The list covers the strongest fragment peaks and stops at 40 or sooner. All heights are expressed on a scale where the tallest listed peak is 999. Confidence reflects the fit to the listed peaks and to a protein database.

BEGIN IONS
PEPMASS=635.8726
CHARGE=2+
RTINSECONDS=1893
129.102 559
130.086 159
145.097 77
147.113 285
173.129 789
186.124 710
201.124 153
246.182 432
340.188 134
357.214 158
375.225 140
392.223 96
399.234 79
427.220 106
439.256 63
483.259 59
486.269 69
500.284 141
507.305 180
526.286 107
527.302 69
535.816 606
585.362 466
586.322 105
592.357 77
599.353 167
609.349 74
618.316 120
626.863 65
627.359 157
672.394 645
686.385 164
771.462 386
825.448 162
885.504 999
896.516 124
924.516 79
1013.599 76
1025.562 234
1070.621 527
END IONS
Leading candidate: SIGKNVSPIEVK, probability 0.99
Backbone bonds with an ion: 11 of 11
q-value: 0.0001
Observed mass: 1269.731 Da
Identified fragments:
129.10	y1-H2O
130.09	y1-NH3
147.11	y1
173.13	a2
186.12	int GK
201.12	b2
246.18	y2
340.19	int PIE
357.21	y3-H2O
375.23	y3
392.22	b8++
399.23	int GKNV
427.22	int SPIE
439.26	int PIEV
483.26	b5-NH3
500.28	b5
507.31	y9++
527.30	y10-NH3++
535.82	y10++
585.36	y5
592.36	y11++
599.35	b6
626.86	p-H2O++
627.36	p-NH3++
672.39	y6
686.39	b7
771.46	y7
885.50	y8
896.52	b9
1013.60	y9
1025.56	b10
1070.62	y10

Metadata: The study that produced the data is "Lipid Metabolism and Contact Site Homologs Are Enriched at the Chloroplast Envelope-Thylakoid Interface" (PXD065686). The analysed material came from Lathyrus oleraceus. Recorded for this sample: material: chloroplast membrane fraction; extract: sucrose gradient membrane fraction, in-gel tryptic digest. The peptides come from proteins digested with trypsin. Spectra from Orbitrap Eclipse.